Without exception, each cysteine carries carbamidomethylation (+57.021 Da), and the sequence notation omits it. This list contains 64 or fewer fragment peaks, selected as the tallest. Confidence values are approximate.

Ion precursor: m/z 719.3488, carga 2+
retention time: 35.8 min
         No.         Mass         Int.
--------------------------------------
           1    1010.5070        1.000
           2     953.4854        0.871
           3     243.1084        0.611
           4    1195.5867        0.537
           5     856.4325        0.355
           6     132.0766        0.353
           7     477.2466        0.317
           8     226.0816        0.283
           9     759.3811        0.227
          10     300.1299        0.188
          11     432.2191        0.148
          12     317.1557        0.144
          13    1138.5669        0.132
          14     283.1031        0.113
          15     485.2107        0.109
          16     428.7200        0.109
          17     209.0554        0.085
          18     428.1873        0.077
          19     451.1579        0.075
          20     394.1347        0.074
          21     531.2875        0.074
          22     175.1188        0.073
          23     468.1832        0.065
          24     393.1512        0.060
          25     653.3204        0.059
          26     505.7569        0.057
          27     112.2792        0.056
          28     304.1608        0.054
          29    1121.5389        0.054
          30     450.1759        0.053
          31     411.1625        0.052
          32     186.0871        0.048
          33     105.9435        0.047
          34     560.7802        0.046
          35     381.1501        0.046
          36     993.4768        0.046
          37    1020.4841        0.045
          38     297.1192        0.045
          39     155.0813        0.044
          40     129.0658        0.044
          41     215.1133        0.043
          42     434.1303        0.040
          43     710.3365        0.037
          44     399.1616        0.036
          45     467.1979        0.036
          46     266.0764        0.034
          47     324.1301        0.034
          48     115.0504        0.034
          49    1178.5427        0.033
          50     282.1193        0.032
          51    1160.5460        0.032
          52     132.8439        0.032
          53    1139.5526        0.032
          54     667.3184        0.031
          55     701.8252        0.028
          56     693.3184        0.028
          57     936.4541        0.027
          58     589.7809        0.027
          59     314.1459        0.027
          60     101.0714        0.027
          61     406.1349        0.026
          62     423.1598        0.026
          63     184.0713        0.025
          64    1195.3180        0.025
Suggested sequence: NQGQGPPPMVQER
Confidence in the match: 99%
Modifications: none
Molecular formula: C59H96N20O20S
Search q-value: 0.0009
Protein: ATP-dependent Clp protease proteolytic subunit (AXG93_1603s1010, A0A176VUW5)
Location: 97-109
Species: Marchantia polymorpha
Neutral mass: 1436.683 Da
Specificity: one end was not made by the enzyme
Peak annotations:
imm(Q) 101.0714
internal GP 155.0813
y1 175.1188
internal QG 186.0871
a2 215.1133
b2-NH3 226.0816
b2 243.1084
b3-H2O 282.1193
b3-NH3 283.1031
b3 300.1299
y2 304.1608
internal QGQ 314.1459
b4-NH3 411.1625
b4 428.1873
y7^2+ 428.7200
y3 432.2191
b5-H2O 467.1979
b5-NH3 468.1832
y8^2+ 477.2466
b5 485.2107
y9^2+ 505.7569
y4 531.2875
y10-H2O^2+ 560.7802
y11-NH3^2+ 589.7809
y12-H2O^2+ 653.3204
prec-H2O^2+ 710.3365
y6 759.3811
y7 856.4325
y8-NH3 936.4541
y8 953.4854
y9-NH3 993.4768
y9 1010.5070
y10-NH3 1121.5389
y10 1138.5669
y11 1195.5867

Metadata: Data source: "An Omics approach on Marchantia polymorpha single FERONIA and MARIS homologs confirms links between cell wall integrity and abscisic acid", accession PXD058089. Sample species: Marchantia polymorpha. Sample details: run type: fraction series; material: thallus with rhizoids; pooled conditions: Tak-1, Tak-2, Mpfer-1, Mpmri-1; extract: strong cation exchange fractionation; fraction: SCX fraction 5. Cleavage enzyme: trypsin. The instrument was Q Exactive Plus, and the fragmentation method was HCD.